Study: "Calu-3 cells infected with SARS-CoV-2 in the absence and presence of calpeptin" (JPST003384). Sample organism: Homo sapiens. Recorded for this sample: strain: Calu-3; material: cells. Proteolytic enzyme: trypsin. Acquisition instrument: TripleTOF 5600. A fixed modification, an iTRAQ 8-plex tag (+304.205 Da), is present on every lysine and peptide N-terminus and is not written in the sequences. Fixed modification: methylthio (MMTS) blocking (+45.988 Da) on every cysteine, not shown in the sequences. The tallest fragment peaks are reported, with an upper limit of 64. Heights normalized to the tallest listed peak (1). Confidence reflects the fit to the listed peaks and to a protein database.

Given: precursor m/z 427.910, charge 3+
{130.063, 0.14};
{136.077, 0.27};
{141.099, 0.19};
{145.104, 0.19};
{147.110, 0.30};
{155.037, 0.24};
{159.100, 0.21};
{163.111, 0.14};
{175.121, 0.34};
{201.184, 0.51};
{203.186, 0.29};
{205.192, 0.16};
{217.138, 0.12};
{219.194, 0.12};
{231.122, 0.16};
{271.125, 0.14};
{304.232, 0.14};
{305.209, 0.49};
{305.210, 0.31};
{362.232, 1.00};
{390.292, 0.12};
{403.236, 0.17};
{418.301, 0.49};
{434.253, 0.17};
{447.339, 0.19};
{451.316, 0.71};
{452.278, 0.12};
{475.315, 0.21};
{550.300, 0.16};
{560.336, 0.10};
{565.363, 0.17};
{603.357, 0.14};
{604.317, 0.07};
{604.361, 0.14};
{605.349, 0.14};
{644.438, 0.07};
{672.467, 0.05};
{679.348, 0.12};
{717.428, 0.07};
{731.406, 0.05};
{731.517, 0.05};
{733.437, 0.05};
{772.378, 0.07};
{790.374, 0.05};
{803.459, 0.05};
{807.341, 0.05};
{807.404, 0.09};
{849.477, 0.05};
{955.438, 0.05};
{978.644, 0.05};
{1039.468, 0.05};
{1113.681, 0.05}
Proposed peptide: GLQEFLDR
Certainty: 0.99
Explained intensity: 22%
Backbone bonds with an ion: 6 of 7
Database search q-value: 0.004
Source protein: Nuclear pore complex protein Nup155 (NUP155, O75694)
Residues: 716-723
Order taken from the database: L6-D7
Peak identities: 175.121 = y1 | 362.232 = b1 | 403.236 = y3 | 475.315 = b2 | 550.300 = y4 | 679.348 = y5 | 790.374 = y6-NH3 | 807.404 = y6